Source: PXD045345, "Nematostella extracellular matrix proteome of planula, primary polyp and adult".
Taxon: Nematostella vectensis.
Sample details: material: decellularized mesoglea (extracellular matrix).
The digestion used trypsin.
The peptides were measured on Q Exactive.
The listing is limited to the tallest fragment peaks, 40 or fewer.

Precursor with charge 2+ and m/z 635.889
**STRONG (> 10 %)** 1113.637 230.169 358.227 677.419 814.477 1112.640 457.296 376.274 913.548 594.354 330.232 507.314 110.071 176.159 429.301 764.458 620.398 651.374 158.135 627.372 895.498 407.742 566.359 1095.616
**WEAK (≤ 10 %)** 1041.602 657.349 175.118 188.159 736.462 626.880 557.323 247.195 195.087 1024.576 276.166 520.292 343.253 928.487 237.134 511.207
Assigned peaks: 376.27: y_1 +K[TMT6plex], 507.31: y_2 +M, 620.40: y_3 +L, 677.42: y_4 +G, 814.48: y_5 +H, 407.74: y_5^2, 913.55: y_6 +V, 358.23: b_1 +[TMT6plex]-Q, 457.30: b_2 +V, 594.35: b_3 +H, 651.37: b_4 +G, 764.46: b_5 +L, 895.50: b_6 +M, 330.23: a_1, 429.30: a_2, 566.36: a_3, 736.46: a_5, 626.88: prec-H2O^2, 627.37: prec-NH3^2, 195.09: internal HG, 237.13: internal VH, 110.07: imm(H), 230.17: intact tag
Suggested sequence: [TMT6plex]-QVHGLMK[TMT6plex] (confident, 99%)
Modifications: a TMT 6/10/11-plex tag on the N-terminus and a TMT 6/10/11-plex tag on K7
Elemental formula: C51[13C]8H101N13[15N]2O13S
Monoisotopic mass: 1269.7633 Da
Intensity explained: 72%
Cleavages seen: 6 of 6
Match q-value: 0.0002
Protein match: ADAM10 endopeptidase (NEMVEDRAFT_v1g175837, A7SZR7)
Location: 588-594
Precursor neutral mass: 1269.763 Da
Residues the ladder does not order: none